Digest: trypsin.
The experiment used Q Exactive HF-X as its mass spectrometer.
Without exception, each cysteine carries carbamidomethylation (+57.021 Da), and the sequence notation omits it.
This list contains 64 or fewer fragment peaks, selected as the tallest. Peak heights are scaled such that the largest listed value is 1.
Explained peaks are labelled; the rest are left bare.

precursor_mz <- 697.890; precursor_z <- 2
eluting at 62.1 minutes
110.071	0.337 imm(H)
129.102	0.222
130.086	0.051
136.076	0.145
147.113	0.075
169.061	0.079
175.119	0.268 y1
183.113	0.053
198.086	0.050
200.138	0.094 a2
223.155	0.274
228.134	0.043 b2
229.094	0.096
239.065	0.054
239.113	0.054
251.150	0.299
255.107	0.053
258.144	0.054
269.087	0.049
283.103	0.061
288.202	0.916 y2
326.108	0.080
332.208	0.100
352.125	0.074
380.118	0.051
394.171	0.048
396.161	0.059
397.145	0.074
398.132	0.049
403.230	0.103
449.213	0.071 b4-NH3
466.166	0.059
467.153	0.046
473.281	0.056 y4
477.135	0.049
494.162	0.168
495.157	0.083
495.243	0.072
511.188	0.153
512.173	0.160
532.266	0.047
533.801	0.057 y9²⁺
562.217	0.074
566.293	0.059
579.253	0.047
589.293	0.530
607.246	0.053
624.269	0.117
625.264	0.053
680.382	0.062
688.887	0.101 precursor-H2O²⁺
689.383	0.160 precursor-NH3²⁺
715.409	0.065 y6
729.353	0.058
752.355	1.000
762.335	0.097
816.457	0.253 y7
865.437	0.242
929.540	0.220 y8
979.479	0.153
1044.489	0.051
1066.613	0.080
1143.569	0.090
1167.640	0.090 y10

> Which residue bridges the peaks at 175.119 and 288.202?
The match is leucine or isoleucine (L/I): gap 113.083, residue mass 113.084.

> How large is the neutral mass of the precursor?
Evaluating 2 × (m/z − 1.00728) gives 1393.765 Da.

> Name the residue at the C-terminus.
R = arginine.

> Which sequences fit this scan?
#1 QVTHITLEQGIR [99%]

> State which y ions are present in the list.
y1, y2, y4, y6, y7, y8, y9 and y10.

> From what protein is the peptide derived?
Galectin (DPMN_096048, A0A9D4L801, Dreissena polymorpha), residues 142 to 153.